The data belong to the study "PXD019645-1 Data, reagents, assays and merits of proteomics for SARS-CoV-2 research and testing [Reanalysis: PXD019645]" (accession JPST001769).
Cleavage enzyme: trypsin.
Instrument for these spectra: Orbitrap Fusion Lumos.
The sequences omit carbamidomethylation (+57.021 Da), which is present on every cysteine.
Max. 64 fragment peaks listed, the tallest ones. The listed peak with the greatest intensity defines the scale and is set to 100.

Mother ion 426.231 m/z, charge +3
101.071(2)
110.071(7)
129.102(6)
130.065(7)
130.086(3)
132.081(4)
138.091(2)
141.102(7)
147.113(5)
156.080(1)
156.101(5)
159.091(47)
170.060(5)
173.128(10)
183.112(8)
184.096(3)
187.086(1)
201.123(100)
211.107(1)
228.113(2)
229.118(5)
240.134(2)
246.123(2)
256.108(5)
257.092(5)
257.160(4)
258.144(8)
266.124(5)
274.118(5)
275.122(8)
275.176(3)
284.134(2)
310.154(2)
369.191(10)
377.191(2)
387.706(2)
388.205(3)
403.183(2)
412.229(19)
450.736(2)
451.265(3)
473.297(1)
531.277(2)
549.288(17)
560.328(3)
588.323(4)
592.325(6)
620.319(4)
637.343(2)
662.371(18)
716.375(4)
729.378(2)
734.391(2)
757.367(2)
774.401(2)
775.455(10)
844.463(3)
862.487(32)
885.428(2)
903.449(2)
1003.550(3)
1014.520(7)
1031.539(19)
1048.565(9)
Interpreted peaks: 147.113 -> y1 | 138.091 -> y2²⁺ | 412.229 -> y3 | 549.288 -> y4 | 662.371 -> y5 | 775.455 -> y6 | 862.487 -> y7 | 1048.565 -> y8 | 229.118 -> b2 | 129.102 -> y1-H2O | 130.086 -> y1-NH3 | 257.160 -> y2-H2O | 258.144 -> y2-NH3 | 531.277 -> y4-H2O | 1031.539 -> y8-NH3 | 211.107 -> b2-H2O | 201.123 -> a2 | 246.123 -> int. WS-CO | 256.108 -> int. WS-H2O | 266.124 -> int. HQ | 274.118 -> int. WS | 275.122 -> int. HH | 388.205 -> int. LHH | 403.183 -> int. HHQ | 451.265 -> int. SLLH | 101.071 -> immonium Q | 110.071 -> immonium H | 159.091 -> immonium W
Plausible peptides:
1) DLWSLLHHQK 0.99
Modifications: none; Calculated monoisotopic mass: 1275.6724 Da; Backbone bonds with an ion: 8 of 9